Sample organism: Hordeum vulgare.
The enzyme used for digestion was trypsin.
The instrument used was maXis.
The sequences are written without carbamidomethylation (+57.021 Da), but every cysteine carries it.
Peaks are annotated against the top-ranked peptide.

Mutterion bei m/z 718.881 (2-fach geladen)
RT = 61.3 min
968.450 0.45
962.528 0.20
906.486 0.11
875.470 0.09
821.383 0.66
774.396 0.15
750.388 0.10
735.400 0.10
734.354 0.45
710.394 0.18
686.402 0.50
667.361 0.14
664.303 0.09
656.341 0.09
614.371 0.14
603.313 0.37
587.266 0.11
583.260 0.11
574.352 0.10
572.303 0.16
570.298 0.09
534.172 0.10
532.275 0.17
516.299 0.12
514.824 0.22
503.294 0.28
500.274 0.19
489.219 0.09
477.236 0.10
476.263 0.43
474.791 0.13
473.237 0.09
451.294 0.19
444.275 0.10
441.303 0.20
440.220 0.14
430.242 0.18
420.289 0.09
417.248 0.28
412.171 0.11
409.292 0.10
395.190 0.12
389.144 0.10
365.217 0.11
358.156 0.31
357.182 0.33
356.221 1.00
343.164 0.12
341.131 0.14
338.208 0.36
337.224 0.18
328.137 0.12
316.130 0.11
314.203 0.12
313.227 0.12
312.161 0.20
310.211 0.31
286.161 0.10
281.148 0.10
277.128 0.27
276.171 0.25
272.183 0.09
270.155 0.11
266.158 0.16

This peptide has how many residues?
12 amino acid residues.

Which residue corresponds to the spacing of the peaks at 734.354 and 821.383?
A gap of 87.029 fits serine (S), residue mass 87.032.

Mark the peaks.
417.248 [y3+], 532.275 [y4+], 603.313 [y5+], 734.354 [y6+], 821.383 [y7+], 968.450 [y8+], 356.221 [b3+], 338.208 [b3-H2O+], 451.294 [b4-H2O+]

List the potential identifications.
ELILFSMADLER, near certain, 99%